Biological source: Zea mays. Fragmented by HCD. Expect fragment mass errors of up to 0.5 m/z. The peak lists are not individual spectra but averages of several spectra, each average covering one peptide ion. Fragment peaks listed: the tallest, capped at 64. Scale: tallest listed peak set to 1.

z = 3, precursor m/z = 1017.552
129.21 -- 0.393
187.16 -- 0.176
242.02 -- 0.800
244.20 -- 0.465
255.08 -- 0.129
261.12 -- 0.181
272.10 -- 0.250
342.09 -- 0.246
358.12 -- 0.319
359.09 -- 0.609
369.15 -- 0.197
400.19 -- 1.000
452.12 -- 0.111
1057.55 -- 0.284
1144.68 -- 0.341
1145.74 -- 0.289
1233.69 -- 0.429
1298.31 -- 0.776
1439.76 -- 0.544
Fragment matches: {"y2": 244.20, "y3": 358.12, "y10": 1057.55, "y11": 1144.68, "y14": 1439.76, "b4": 359.09, "y1-H2O": 129.21, "b3-H2O": 242.02, "b4-NH3": 342.09, "y11 M+1": 1145.74}
Peptide call: DGSVVEADTVIVGIGAKPVVSPFEAVGVNPK
Match probability: 60%